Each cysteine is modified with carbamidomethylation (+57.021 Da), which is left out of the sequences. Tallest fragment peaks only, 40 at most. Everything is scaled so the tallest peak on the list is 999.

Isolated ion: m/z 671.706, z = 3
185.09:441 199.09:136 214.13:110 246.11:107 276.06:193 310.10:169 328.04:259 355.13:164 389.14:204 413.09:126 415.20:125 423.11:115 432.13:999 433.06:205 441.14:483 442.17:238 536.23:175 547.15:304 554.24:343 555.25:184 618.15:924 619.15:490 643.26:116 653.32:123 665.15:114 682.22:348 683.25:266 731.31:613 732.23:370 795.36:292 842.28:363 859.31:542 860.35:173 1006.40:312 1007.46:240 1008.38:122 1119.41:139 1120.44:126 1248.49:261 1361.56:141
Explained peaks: 185.09 a2, 246.11 y2, 310.10 b3, 415.20 y4-NH3, 432.13 y4, 433.06 y4 isotope, 547.15 y5, 618.15 y6, 619.15 y6 isotope, 653.32 b6, 731.31 y7, 732.23 y7 isotope, 842.28 y8-NH3, 859.31 y8, 860.35 y8 isotope, 1006.40 y9, 1119.41 y10
Suggested sequence: VLPTEIIQLFQIADGEAR - very strong
Modifications: none; Chemical formula: C91H149N23O28; Theoretical neutral mass: 2012.0942 Da; Intensity explained: 57%; Backbone bonds with an ion: 10 of 17; From protein: Phycobilisome protein (Tery_3240, Q10ZG9); Order not fixed by the main ion series: V1-P3, T4-I6, I7-Q8, G15-E16, A17-R18

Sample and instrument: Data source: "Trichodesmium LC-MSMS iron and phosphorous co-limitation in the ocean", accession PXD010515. Taxon: Trichodesmium erythraeum IMS101. Experimental condition: strain: IMS101. The enzyme used for digestion was trypsin. The instrument used was Orbitrap Fusion. Fragment tolerance: 0.5 m/z.